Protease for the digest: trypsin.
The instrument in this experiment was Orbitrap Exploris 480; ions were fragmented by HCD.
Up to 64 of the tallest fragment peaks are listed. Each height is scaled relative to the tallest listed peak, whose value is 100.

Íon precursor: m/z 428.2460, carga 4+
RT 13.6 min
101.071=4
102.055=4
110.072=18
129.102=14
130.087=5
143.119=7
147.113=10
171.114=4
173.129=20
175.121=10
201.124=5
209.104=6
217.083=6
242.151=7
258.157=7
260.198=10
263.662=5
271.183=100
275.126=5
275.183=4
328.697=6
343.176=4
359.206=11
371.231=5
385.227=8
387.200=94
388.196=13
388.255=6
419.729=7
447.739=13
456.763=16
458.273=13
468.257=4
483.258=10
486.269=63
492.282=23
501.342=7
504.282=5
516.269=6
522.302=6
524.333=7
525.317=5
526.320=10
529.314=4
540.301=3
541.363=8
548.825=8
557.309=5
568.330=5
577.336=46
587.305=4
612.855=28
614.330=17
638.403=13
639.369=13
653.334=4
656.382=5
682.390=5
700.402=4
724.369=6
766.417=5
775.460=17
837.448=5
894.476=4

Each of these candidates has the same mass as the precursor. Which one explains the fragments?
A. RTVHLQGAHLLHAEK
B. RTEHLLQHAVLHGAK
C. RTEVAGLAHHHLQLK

Option C.

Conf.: 0.99
Identified fragments: 101.071 [imm(Q)], 102.055 [imm(E)], 110.072 [imm(H)], 129.102 [y1-H2O], 130.087 [y1-NH3], 143.119 [internal VA-CO], 147.113 [y1], 171.114 [internal VA], 209.104 [internal AH], 242.151 [internal LQ], 258.157 [b2], 260.198 [y2], 275.126 [internal HH], 359.206 [a3], 371.231 [y3-NH3], 385.227 [y10^3], 387.200 [b3], 388.255 [y3], 456.763 [y7^2], 458.273 [a4], 468.257 [b9^2], 486.269 [b4], 492.282 [y8^2], 501.342 [y4], 516.269 [internal HHLQ], 529.314 [a5], 548.825 [y9^2], 557.309 [b5], 577.336 [y10^2], 612.855 [y11^2], 614.330 [b6], 638.403 [y5], 775.460 [y6]